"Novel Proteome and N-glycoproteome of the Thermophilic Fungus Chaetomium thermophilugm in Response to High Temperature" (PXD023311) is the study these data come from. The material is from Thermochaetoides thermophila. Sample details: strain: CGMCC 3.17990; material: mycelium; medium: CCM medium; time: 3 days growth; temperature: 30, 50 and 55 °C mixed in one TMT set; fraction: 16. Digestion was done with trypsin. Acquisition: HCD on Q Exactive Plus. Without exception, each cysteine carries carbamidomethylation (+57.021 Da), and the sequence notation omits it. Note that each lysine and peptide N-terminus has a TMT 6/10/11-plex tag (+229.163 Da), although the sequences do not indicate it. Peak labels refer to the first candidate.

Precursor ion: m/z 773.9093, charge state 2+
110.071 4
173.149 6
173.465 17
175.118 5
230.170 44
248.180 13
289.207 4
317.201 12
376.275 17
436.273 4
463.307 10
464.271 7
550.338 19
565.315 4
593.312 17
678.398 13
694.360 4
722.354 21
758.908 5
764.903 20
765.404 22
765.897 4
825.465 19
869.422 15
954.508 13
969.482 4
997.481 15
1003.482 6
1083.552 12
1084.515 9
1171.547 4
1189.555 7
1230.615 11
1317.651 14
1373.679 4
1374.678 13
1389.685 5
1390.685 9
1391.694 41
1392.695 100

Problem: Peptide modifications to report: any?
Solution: No, none to report.

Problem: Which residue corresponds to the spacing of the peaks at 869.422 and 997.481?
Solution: The observed gap, 128.059, agrees with the residue mass of glutamine (Q), 128.059.

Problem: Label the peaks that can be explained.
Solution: 230.170 = whole tag | 289.207 = a1 | 317.201 = b1 | 376.275 = y1 | 436.273 = a2 | 463.307 = y2 | 464.271 = b2 | 550.338 = y3 | 565.315 = a3 | 593.312 = b3 | 678.398 = y4 | 694.360 = a4 | 722.354 = b4 | 764.903 = prec-H2O²⁺ | 765.404 = prec-H2O²⁺ M+1 | 825.465 = y5 | 869.422 = b5 | 954.508 = y6 | 969.482 = a6 | 997.481 = b6 | 1083.552 = y7 | 1084.515 = b7 | 1171.547 = b8 | 1230.615 = y8

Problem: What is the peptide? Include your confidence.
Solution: SFEEFQSSK 0.99

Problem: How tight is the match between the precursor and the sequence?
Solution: Since the calculated m/z is 773.9113, the error works out to -2.6 ppm.

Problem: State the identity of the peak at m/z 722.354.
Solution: mz=722.354; ion=b4; description=the first 4 residues (SFEE), charge 1+